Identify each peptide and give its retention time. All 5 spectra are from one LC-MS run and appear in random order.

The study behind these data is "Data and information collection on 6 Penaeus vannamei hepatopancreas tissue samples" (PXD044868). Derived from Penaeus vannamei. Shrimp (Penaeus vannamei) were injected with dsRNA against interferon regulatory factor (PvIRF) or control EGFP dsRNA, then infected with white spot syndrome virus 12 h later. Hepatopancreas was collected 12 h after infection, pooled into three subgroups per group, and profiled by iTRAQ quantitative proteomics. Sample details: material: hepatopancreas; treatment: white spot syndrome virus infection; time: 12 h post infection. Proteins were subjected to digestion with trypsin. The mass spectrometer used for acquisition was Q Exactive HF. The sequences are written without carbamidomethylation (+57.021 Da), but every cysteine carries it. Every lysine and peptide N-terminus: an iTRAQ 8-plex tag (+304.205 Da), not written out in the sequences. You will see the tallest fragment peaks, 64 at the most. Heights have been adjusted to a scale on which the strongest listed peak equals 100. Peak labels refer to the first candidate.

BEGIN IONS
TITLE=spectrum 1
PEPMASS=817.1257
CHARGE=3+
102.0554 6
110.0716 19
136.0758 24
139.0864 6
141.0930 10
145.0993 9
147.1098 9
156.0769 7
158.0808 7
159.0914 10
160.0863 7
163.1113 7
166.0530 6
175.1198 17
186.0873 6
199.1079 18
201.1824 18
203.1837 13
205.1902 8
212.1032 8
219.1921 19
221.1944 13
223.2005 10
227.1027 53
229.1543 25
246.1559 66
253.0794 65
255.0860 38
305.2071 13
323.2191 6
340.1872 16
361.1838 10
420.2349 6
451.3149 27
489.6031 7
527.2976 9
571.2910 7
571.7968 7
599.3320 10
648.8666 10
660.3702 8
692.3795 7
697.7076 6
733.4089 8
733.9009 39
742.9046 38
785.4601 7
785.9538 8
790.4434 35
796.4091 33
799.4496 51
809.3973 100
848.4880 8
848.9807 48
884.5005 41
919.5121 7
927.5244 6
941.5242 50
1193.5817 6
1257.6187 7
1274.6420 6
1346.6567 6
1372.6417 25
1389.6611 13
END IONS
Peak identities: 102.0554 imm. E | 229.1543 y2 | 340.1872 internal-PEI | 599.3320 b5++ | 648.8666 b6++ | 692.3795 b7++ | 733.9009 b8-H2O++ | 742.9046 b8++ | 790.4434 b9-H2O++ | 799.4496 b9++ | 848.9807 b10++ | 884.5005 b11++ | 941.5242 b12++
Call: SKEEDVSTIVANPEILP (0.99)
tR = 47.7 min

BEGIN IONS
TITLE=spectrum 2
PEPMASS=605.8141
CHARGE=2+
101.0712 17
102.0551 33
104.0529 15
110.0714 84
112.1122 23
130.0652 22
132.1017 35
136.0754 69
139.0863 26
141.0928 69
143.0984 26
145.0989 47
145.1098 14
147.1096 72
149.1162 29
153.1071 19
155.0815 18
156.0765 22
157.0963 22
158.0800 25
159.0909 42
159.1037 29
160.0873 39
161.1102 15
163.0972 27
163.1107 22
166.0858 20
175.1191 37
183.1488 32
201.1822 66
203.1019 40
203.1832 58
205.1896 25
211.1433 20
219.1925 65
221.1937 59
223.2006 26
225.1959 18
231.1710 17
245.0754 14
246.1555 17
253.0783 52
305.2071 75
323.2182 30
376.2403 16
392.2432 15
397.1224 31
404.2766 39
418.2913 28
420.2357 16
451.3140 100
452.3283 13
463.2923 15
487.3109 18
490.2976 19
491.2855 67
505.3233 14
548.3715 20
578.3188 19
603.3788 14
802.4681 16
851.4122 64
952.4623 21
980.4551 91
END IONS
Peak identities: 102.0551 imm. E | 132.1017 y1 | 159.0909 imm. W | 231.1710 y2 | 463.2923 a1 | 491.2855 b1 | 578.3188 b2 | 851.4122 b5 | 952.4623 a6 | 980.4551 b6
Call: WSTGDEVL (0.98)
tR = 45.9 min

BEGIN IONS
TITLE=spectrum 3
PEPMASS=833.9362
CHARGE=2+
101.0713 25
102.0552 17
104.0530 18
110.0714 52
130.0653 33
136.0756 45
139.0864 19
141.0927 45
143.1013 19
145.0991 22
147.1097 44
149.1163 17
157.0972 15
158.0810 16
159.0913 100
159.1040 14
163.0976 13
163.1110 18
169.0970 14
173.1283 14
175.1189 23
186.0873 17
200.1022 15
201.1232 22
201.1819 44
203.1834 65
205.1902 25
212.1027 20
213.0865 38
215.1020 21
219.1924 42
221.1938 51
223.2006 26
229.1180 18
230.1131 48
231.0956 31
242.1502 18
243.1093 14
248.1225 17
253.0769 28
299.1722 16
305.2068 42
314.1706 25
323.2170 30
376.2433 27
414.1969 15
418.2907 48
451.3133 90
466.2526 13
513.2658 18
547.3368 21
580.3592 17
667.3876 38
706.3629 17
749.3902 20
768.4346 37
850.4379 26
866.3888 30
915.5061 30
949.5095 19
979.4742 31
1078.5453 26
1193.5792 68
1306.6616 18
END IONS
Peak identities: 101.0713 imm. Q | 102.0552 y1-H2O | 230.1131 y2-H2O | 231.0956 y2-NH3 | 248.1225 y2 | 418.2907 b1 | 547.3368 b2 | 749.3902 b4 | 850.4379 b5 | 949.5095 b6 | 1078.5453 b7 | 1193.5792 b8 | 1306.6616 b9
Call: IESDTVEDLLQT (0.99)
tR = 53.8 min

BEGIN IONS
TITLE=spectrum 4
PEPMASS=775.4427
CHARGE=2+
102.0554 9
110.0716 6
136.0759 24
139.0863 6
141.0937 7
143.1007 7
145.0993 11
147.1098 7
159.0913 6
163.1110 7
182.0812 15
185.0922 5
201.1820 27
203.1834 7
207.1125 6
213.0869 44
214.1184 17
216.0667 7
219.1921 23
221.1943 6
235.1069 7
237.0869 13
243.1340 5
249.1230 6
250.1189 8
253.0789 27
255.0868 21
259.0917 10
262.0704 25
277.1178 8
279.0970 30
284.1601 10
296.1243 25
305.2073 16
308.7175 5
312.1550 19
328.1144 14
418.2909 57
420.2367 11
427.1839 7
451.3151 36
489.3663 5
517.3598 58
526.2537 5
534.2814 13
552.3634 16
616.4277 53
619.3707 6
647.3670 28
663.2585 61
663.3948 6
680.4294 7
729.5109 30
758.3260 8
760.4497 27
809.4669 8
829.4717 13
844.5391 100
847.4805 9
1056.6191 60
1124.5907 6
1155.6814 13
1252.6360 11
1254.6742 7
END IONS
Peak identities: 136.0759 imm. Y | 182.0812 y1 | 185.0922 internal-DP-CO | 213.0869 internal-DP | 214.1184 internal-VN | 279.0970 y2-NH3 | 296.1243 y2 | 305.2073 tag ion | 312.1550 internal-PDV | 418.2909 b1 | 489.3663 a2 | 517.3598 b2 | 616.4277 b3 | 729.5109 b4 | 844.5391 b5 | 1056.6191 b7 | 1155.6814 b8
Call: LVVLDPDVVNY (0.99)
tR = 55.2 min

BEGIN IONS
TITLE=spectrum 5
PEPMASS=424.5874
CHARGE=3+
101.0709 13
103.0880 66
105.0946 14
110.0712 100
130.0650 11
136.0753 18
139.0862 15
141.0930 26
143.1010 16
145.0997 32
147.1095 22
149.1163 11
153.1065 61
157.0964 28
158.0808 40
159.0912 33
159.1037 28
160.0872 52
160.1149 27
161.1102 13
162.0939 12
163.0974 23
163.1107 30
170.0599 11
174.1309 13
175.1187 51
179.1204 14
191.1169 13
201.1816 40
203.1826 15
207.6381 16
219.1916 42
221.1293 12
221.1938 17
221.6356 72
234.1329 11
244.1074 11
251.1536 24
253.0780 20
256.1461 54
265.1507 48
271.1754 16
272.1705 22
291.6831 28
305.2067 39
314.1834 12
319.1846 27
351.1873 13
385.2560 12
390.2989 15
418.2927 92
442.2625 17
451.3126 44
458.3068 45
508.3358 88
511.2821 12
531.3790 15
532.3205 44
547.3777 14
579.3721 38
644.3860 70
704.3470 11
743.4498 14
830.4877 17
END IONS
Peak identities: 110.0712 imm. H | 159.0912 imm. W | 175.1187 y1 | 221.6356 b1++ | 256.1461 b2-H2O++ | 265.1507 b2++ | 271.1754 y2-NH3 | 314.1834 y5-NH3++ | 458.3068 y4 | 644.3860 y5 | 743.4498 y6 | 830.4877 y7
Call: HSVWGILR (0.98)
tR = 39.8 min